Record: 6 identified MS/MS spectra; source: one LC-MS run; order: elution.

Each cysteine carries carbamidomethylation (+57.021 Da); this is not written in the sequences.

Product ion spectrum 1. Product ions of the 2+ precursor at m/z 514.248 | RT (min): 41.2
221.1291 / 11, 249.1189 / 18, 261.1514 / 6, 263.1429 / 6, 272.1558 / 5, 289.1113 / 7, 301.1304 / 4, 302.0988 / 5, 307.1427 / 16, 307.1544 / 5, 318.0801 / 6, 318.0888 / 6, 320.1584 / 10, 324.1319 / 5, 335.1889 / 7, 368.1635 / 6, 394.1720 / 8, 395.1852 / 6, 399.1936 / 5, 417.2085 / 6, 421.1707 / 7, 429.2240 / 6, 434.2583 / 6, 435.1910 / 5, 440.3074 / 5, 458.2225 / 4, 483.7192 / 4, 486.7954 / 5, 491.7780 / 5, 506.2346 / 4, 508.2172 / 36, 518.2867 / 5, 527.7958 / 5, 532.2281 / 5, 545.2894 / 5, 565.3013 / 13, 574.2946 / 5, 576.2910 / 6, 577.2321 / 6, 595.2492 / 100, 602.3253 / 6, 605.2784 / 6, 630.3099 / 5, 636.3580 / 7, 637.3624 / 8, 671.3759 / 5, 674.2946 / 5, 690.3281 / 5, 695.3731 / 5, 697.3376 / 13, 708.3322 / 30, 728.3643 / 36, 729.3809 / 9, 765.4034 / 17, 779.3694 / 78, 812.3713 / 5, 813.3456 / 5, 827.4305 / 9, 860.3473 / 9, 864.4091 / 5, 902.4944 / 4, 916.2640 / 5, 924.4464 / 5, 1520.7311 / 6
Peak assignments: 307.1427 (y2); 394.1720 (y3); 508.2172 (y5); 595.2492 (y6); 708.3322 (y7); 779.3694 (y8); 320.1584 (b3); 577.2321 (y6-H2O); 690.3281 (y7-H2O); 221.1291 (a2); 289.1113 (internal SGGS)
Proposed sequence: TFALSGGSCK
Estimated confidence: high
Chemical formula: C43H70N12O15S | Species: Schizosaccharomyces pombe | Measured neutral mass: 1026.481 Da
Another precursor seems to contribute: NSVYMVTSK (2+), giving 335.1889 (y3); 434.2583 (y4); 565.3013 (y5); 728.3643 (y6); 827.4305 (y7)

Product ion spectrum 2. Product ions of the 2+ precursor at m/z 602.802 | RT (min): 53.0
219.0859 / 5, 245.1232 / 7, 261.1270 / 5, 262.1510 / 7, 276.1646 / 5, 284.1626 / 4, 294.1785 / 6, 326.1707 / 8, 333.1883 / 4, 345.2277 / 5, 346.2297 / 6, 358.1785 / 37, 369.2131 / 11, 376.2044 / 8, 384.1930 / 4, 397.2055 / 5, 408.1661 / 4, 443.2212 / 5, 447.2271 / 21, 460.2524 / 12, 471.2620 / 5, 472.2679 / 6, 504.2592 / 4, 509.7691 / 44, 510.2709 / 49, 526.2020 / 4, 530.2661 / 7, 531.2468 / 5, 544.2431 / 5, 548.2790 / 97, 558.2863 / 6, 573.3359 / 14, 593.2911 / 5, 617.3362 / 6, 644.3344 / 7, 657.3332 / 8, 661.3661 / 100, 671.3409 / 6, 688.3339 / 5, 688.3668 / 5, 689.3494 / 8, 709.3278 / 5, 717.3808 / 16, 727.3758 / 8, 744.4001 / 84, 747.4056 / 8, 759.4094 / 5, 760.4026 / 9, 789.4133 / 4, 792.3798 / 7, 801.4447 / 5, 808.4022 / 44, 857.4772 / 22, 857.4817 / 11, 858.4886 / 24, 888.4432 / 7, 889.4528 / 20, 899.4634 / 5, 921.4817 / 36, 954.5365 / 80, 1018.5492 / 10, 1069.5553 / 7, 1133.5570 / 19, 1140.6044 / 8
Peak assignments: 262.1510 (y2); 333.1883 (y3); 447.2271 (y4); 548.2790 (y5); 661.3661 (y6); 808.4022 (y7); 921.4817 (y8); 1018.5492 (y9); 509.7691 (y9++); 1133.5570 (y10); 397.2055 (b4); 544.2431 (b5); 657.3332 (b6); 245.1232 (y2-NH3); 530.2661 (y5-H2O); 531.2468 (y5-NH3); 644.3344 (y6-NH3); 744.4001 (y7-CH4SO); 857.4817 (y8-CH4SO); 954.5365 (y9-CH4SO); 558.2863 (y10-H2O++); 369.2131 (a4); 261.1270 (internal LM(+15.99)); 326.1707 (internal DPL); 358.1785 (internal PLM(+15.99)); 471.2620 (internal PLM(+15.99)I); 510.2709 (y9++ isotope)
Proposed sequence: ADPLM(+15.99)ITNASR
Estimated confidence: high
Chemical formula: C49H85N15O18S | Species: Schizosaccharomyces pombe | Measured neutral mass: 1203.589 Da

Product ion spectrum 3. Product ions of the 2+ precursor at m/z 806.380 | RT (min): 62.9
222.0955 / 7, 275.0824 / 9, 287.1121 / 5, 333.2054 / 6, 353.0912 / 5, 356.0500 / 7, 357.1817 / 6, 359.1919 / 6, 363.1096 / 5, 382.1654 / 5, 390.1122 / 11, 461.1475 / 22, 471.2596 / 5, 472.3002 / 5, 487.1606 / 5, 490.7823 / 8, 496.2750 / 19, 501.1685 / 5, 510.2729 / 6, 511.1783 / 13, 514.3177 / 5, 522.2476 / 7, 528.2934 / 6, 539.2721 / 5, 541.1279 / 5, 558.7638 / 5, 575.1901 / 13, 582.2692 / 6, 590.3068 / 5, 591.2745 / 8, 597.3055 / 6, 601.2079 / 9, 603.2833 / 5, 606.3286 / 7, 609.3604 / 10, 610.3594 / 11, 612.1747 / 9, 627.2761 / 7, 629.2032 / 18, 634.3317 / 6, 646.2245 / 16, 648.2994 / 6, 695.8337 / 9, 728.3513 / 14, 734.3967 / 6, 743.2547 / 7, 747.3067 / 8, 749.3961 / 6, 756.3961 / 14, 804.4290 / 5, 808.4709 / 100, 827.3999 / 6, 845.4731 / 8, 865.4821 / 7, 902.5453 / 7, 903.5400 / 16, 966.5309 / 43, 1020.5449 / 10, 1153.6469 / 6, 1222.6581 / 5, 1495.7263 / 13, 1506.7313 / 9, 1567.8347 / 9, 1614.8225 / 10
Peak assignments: 496.2750 (y4); 609.3604 (y5); 756.3961 (y6); 966.5309 (y8); 1222.6581 (y11); 275.0824 (b2); 390.1122 (b3); 461.1475 (b4); 575.1901 (b5); 646.2245 (b6); 1020.5449 (y9-NH3); 629.2032 (b6-NH3); 634.3317 (internal PLM(+15.99)IY)
Proposed sequence: NCDANAPLM(+15.99)IYVSK
Estimated confidence: high
Chemical formula: C68H110N18O23S2 | Species: Schizosaccharomyces pombe | Measured neutral mass: 1610.745 Da

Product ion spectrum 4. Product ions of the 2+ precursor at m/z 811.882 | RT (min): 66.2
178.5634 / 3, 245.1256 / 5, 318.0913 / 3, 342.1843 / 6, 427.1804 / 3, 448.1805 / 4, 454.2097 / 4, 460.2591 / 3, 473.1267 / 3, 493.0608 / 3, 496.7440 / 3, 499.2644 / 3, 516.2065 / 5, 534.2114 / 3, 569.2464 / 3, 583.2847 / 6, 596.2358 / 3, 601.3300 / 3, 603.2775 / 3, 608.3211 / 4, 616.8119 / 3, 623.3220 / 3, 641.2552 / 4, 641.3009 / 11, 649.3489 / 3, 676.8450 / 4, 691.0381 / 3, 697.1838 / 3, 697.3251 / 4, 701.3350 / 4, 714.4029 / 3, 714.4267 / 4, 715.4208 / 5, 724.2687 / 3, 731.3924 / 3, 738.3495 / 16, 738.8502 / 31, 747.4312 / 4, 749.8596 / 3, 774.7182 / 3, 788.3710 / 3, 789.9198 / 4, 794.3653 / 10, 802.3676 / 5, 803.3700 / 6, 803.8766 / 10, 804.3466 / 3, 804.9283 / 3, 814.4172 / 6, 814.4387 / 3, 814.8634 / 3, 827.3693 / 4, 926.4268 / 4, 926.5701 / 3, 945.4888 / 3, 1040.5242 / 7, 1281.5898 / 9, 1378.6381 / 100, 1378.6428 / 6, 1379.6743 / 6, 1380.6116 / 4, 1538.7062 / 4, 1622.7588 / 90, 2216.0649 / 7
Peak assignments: 583.2847 (y5); 697.3251 (y6); 1281.5898 (y11); 641.3009 (y11++); 1378.6428 (y12); 738.3495 (y13++); 245.1256 (b2); 342.1843 (b3); 454.2097 (y8-H2O++); 803.3700 (precursor-NH3++); 1622.7588 (precursor); 803.8766 (precursor-NH3++ isotope)
Proposed sequence: FPPPMQVENYASSR
Estimated confidence: fairly high
Chemical formula: C72H107N19O22S | Species: Schizosaccharomyces pombe | Measured neutral mass: 1621.749 Da

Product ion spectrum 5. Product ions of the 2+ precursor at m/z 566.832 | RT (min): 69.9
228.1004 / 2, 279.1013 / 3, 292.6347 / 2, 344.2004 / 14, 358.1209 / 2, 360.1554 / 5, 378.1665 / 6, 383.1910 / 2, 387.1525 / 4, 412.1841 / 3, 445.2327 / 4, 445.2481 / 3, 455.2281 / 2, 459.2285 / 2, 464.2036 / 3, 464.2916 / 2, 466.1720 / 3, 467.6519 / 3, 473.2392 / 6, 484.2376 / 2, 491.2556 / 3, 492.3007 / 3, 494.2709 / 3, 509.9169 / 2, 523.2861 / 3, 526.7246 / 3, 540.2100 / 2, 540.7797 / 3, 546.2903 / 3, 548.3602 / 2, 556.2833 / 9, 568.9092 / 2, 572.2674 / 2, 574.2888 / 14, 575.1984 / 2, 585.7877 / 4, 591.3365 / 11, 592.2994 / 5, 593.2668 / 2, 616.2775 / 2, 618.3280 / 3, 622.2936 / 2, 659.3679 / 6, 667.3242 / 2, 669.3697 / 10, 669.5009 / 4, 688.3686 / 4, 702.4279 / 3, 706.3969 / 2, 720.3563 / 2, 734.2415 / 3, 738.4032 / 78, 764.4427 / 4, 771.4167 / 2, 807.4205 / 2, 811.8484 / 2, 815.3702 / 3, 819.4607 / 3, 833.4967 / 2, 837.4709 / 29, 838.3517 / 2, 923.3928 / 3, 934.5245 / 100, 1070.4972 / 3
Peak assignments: 591.3365 (y5); 738.4032 (y6); 837.4709 (y7); 934.5245 (y8); 819.4607 (y7-H2O); 360.1554 (internal FET-H2O); 378.1665 (internal FET); 445.2327 (internal ETIT); 473.2392 (internal PVFE); 574.2888 (internal PVFET)
Proposed sequence: VVPVFETITK
Estimated confidence: fairly high
Chemical formula: C54H89N11O15 | Species: Schizosaccharomyces pombe | Measured neutral mass: 1131.649 Da

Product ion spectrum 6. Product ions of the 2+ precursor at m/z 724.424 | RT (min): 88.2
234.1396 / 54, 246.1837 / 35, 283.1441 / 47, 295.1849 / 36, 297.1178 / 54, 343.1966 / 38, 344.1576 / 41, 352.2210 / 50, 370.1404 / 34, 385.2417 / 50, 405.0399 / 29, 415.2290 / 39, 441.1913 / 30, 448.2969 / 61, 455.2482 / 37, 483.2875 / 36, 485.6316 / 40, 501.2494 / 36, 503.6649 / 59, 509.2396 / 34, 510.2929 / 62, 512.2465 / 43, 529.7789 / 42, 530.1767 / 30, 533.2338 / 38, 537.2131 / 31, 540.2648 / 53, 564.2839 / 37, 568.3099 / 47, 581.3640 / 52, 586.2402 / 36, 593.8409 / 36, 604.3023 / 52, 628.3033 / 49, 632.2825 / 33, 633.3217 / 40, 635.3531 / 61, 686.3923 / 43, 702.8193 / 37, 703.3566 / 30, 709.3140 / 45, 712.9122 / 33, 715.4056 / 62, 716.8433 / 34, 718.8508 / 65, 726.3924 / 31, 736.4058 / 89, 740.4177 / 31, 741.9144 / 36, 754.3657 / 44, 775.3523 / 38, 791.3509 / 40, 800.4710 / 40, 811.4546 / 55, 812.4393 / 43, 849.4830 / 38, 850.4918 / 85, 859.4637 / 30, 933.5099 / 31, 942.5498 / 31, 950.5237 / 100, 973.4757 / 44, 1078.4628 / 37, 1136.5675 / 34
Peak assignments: 635.3531 (y5); 736.4058 (y6); 849.4830 (y7); 950.5237 (y8); 385.2417 (b4); 933.5099 (y8-NH3); 581.3640 (b6-H2O)
Proposed sequence: ISALLTLTYPISR
Estimated confidence: fairly high
Chemical formula: C67H114N16O19 | Species: Schizosaccharomyces pombe | Measured neutral mass: 1446.833 Da

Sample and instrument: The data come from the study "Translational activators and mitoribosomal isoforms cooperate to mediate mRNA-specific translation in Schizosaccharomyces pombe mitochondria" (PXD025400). organism=Schizosaccharomyces pombe 927. The study identifies translational activators (Cbp7, Cbp8) and partners controlling Cytb and Cox1 synthesis in fission yeast mitochondria. cMyc-tagged Cbp7, Mrh5 and Ppr4 were immunoprecipitated from mitochondrial extracts, with an untagged wild type as control, and co-purifying proteins were identified by LC-MS/MS. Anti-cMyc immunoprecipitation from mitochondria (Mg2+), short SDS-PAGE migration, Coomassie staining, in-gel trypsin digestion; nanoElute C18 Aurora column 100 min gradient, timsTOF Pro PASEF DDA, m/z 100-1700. The sample: material: mitochondria; extract: anti-cMyc immunoprecipitate. The sample was digested using trypsin. Data acquired on timsTOF Pro.